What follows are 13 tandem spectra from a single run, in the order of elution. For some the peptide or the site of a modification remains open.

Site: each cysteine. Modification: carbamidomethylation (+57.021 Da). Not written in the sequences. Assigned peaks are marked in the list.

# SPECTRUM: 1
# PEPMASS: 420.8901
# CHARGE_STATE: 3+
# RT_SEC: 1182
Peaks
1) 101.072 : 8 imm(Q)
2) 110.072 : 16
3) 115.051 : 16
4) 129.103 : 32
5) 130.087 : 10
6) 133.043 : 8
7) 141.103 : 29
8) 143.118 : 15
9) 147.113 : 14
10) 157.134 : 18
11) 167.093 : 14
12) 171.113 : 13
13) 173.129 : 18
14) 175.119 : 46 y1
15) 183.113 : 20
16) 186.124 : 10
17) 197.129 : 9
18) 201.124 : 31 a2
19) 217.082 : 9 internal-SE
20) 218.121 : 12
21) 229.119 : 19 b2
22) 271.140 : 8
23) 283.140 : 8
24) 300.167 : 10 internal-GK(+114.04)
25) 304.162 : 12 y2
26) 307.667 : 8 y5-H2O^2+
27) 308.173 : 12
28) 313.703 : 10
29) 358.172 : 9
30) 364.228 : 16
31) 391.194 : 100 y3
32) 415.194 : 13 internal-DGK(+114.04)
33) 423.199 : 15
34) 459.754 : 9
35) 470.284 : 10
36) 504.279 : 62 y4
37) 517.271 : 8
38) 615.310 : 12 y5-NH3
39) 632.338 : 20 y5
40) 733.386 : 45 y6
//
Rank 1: LDGK(+114.04)TQISER (prob. 99%)
Molecular formula: C51H89N17O20
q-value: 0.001
Source protein: SWI/SNF-related matrix-associated actin-dependent regulator of chromatin subfamily A containing DEAD/H box 1 (SMARCAD1, Q9H4L7)

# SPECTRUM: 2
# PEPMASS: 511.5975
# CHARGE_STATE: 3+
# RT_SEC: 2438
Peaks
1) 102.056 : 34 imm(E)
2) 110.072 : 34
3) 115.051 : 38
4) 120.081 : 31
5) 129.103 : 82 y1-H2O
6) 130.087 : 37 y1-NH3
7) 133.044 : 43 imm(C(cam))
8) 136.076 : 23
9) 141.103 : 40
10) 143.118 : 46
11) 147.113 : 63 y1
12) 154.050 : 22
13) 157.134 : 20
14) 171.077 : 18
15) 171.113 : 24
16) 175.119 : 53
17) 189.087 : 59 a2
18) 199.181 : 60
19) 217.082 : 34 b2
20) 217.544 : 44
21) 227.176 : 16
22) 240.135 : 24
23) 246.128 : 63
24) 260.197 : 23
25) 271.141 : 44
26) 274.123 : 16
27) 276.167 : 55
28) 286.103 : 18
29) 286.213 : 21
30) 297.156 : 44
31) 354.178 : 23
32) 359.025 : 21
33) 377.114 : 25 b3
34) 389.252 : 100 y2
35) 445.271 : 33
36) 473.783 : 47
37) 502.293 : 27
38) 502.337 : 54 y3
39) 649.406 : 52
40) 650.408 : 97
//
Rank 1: SECIGLENQIK(+114.04)K (prob. 90%)
Molecular formula: C63H109N19O23S
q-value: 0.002
Source protein: HAUS augmin-like complex subunit 6 (HAUS6, Q7Z4H7)

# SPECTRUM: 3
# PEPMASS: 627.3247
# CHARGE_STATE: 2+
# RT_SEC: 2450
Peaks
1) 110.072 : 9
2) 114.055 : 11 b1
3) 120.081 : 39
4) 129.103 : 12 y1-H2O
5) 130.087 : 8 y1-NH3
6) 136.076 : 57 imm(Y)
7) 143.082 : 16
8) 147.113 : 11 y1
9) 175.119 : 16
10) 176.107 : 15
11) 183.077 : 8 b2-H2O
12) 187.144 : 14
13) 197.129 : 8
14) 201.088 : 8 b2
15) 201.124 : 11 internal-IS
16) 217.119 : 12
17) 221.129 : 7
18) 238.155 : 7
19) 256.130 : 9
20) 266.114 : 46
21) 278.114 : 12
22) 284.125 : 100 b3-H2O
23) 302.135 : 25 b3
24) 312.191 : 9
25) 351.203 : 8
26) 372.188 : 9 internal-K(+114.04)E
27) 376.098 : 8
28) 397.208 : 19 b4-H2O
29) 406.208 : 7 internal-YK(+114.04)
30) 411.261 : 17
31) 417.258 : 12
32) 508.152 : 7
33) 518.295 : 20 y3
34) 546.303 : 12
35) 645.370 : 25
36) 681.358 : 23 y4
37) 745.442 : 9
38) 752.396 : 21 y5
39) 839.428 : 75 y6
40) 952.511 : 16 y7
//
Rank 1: (+42.01)-ASTISAYK(+114.04)EK (prob. 99%)
Molecular formula: C54H88N14O20
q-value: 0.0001
Source protein: Stathmin-3 (STMN3, Q9NZ72)

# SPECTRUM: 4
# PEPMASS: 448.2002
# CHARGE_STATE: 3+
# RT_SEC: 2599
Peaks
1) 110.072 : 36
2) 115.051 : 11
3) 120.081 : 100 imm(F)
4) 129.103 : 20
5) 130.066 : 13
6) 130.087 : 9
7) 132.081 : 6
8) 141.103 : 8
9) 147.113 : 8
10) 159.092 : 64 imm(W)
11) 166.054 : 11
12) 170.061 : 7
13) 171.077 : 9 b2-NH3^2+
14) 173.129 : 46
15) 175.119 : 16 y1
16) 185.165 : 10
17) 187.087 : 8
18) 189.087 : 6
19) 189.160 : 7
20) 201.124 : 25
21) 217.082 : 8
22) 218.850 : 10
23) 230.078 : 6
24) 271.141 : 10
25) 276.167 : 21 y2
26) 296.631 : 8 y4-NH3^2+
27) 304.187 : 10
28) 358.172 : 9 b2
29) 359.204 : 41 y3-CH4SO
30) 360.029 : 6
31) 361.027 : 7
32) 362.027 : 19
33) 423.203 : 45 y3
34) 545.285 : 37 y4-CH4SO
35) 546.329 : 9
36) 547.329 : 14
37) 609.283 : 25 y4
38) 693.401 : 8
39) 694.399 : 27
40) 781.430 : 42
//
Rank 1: DK(+114.04)DNFWM(+15.99)TR (prob. 99%)
Molecular formula: C57H83N17O19S
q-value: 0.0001
Source protein: Actin-related protein 2 (ACTR2, P61160)

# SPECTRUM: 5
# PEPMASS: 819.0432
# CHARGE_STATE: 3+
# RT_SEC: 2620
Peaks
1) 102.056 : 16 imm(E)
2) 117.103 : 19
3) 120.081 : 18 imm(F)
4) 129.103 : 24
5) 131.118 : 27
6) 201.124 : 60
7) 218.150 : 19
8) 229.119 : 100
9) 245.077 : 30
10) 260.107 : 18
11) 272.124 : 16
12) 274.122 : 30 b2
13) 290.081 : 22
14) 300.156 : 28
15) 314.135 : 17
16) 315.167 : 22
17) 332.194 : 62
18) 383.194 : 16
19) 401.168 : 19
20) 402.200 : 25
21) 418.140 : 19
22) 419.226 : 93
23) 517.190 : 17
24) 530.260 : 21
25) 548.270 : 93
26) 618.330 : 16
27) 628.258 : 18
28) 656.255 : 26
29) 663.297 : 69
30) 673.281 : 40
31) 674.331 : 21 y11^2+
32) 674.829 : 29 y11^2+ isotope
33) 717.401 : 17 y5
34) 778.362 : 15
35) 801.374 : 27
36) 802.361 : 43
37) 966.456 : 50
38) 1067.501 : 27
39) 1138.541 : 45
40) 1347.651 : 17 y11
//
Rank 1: ICEQFEAETPTDSETTQK(+114.04)AR (prob. 60%)

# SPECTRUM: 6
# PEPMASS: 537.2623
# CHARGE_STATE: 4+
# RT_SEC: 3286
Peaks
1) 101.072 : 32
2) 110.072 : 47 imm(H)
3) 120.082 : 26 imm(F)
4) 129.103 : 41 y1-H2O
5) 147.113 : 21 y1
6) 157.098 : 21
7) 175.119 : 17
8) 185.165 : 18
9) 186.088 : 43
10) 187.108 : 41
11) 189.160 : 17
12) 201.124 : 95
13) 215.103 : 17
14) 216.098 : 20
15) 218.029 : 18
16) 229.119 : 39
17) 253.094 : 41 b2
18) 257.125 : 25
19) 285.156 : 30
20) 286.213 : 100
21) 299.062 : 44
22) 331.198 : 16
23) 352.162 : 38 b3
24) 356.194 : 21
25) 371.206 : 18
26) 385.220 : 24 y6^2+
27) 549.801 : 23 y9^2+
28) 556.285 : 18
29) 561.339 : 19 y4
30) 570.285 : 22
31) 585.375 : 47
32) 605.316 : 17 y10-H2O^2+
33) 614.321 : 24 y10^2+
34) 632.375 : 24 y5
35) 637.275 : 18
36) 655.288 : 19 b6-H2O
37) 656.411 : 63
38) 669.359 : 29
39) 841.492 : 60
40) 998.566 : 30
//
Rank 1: DHVFSSM(+15.99)VESELHAAK(+114.04)TK (prob. 90%)
Molecular formula: C91H144N26O32S
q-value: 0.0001
Source protein: Activating signal cointegrator 1 complex subunit 3 (ASCC3, Q8N3C0)

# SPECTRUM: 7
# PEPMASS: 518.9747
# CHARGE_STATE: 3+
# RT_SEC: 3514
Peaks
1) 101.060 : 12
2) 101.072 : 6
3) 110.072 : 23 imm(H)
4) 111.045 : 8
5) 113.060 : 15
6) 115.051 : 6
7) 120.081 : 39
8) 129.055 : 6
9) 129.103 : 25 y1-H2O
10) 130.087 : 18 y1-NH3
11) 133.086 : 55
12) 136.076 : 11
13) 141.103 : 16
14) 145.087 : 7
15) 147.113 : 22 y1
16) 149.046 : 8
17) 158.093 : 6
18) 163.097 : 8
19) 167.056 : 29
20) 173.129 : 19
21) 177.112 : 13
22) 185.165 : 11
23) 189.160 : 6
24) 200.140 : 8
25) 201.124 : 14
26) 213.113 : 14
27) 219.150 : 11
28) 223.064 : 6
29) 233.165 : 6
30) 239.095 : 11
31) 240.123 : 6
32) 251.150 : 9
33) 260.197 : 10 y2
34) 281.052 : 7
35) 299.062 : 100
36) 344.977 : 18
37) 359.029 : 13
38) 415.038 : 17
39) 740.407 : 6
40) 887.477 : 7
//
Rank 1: K(+114.04)TAGLVM(+15.99)THLILK (prob. 60%)

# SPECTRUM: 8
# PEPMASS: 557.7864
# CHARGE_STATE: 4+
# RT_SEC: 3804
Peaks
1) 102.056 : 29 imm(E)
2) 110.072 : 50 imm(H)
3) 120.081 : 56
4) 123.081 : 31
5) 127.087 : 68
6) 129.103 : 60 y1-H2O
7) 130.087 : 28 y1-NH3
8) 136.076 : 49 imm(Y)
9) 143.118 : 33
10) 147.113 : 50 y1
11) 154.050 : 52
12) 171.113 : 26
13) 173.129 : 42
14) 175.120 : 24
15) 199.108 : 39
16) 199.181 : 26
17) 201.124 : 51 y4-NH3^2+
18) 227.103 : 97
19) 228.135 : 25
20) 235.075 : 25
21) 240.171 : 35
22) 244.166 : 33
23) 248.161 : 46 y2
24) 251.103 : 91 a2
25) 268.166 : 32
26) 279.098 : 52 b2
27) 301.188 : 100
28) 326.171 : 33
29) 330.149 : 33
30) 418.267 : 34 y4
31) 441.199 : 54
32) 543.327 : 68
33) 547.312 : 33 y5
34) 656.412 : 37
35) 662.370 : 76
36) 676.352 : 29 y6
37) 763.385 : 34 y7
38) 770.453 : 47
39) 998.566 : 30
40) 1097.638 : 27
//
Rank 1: DYIQK(+114.04)HPELNISEEGITK (prob. 90%)
Molecular formula: C97H154N26O34
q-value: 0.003
Source protein: Nucleolar transcription factor 1 (UBTF, P17480)

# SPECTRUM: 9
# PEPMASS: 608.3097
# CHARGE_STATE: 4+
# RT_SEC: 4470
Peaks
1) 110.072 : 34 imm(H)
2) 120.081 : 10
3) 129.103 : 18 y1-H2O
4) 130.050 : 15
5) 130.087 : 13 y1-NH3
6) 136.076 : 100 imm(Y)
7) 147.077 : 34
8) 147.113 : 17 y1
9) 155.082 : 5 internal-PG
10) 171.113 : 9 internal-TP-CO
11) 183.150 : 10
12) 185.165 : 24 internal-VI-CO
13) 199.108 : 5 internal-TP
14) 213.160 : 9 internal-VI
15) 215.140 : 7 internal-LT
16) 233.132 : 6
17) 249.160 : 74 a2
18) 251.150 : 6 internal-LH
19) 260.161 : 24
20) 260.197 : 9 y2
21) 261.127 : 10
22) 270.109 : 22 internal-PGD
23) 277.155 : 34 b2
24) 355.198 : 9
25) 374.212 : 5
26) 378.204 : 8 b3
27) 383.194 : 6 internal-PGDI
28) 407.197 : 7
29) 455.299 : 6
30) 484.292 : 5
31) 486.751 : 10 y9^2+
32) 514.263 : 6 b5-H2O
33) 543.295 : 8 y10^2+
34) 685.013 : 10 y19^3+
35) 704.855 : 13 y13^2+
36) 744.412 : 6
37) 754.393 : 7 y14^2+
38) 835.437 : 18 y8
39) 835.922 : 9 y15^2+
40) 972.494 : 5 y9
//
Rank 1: YLTPGDIYVHADLHGATSCVIK (prob. 90%)
Molecular formula: C109H168N28O33S
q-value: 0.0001
Source protein: Ribosome quality control complex subunit NEMF (NEMF, O60524)

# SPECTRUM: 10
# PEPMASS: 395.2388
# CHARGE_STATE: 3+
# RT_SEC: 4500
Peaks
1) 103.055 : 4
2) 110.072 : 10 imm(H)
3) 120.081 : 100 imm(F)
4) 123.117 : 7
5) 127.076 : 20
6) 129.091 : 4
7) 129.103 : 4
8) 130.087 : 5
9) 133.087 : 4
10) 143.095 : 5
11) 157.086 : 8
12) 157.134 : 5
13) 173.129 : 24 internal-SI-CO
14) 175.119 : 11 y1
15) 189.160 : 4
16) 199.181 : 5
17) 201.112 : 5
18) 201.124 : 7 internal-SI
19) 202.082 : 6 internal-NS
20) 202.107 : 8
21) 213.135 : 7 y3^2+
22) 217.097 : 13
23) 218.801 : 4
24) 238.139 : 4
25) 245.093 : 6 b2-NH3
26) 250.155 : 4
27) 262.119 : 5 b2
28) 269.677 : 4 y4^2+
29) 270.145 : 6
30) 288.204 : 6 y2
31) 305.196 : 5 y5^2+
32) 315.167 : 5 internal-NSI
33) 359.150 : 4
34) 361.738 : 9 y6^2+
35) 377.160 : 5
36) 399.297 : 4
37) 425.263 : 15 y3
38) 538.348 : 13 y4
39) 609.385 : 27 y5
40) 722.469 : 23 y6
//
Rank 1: FNSILALHLR (prob. 99%)
Molecular formula: C55H90N16O13
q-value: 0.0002
Source protein: Zinc finger protein 219 (ZNF219, Q9P2Y4)

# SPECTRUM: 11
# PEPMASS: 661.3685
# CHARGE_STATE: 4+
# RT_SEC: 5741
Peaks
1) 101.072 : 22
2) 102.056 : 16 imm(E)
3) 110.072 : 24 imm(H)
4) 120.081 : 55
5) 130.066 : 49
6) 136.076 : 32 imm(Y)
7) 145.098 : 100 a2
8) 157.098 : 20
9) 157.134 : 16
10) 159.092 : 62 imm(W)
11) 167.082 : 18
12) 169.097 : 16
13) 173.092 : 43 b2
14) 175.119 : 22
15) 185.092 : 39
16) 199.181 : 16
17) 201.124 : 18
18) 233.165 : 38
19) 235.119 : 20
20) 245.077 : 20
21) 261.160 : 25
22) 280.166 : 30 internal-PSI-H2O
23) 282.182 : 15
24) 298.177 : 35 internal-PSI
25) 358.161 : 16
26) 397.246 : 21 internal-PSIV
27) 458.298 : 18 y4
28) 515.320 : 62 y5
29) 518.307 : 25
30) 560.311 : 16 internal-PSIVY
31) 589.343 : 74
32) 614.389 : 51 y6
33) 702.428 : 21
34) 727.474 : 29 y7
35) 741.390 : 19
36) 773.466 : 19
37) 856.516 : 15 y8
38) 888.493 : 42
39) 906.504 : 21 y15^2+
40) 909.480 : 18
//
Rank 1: TAPSIVYVPHIHVWWEIVGPTLK (prob. 90%)
Molecular formula: C129H192N30O30
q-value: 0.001
Source protein: ATPase family AAA domain-containing protein 2 (ATAD2, Q6PL18)

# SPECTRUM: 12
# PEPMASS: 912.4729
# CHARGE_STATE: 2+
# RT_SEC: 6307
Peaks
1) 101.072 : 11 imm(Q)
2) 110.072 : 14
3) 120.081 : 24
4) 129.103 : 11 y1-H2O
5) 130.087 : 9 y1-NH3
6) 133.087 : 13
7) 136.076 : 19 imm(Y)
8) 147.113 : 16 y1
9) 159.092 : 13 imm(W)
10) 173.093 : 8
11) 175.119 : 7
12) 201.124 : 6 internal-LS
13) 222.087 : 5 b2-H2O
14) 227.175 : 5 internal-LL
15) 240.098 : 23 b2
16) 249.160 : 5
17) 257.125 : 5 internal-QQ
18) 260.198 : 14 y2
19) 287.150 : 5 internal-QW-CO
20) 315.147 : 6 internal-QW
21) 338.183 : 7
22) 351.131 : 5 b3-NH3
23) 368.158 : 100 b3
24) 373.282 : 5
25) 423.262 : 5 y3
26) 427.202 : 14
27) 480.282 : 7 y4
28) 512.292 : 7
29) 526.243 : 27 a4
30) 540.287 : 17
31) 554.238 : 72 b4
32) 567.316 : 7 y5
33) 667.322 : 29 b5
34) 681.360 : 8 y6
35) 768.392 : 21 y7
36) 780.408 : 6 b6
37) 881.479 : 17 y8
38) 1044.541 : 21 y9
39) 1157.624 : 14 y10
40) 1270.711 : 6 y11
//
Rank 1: (-17.03)-QQQWLLYLSNSGYLK (prob. 99%)
Molecular formula: C86H126N20O24
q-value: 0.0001
Source protein: Nuclear pore complex protein Nup205 (NUP205, Q92621)

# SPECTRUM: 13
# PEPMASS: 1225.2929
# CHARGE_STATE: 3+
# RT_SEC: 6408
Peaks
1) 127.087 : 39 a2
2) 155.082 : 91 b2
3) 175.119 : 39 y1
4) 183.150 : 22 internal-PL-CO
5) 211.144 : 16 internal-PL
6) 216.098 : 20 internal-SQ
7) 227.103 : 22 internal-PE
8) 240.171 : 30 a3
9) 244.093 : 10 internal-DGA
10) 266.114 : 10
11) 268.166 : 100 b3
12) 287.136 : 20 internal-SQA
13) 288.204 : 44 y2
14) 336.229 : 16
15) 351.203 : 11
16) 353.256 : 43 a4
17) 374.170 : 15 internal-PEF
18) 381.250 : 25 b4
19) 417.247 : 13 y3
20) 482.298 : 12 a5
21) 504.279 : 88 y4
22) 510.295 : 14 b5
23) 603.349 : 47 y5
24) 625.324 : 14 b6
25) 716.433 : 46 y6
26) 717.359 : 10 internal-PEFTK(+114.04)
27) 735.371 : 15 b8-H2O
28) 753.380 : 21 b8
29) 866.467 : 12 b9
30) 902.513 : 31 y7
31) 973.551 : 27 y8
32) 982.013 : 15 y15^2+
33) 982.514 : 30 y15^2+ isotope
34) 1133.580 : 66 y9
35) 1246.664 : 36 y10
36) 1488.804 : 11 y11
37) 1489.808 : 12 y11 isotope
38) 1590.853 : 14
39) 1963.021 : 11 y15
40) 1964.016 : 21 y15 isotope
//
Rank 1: GPLLEDGALSQAVSAGASSPEFTK(+114.04)LCAWLVSELR (prob. 99%)
Molecular formula: C161H257N43O53S
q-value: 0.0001
Source protein: Protein FAM98A (FAM98A, Q8NCA5)

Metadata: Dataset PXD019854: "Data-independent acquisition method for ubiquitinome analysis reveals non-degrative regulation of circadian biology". Derived from Homo sapiens. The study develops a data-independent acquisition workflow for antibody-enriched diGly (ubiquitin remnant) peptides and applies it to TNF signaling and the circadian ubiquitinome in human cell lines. Experimental condition: strain: U2OS; material: cells; treatment: MG132 (proteasome inhibitor); dose: 10 µM; time: 4 h; medium: DMEM with 10% fetal bovine serum; extract: diGly (K-ε-GG) antibody enrichment; fraction: pool P1. Protease used: trypsin. Spectra were recorded on Q Exactive using HCD fragmentation.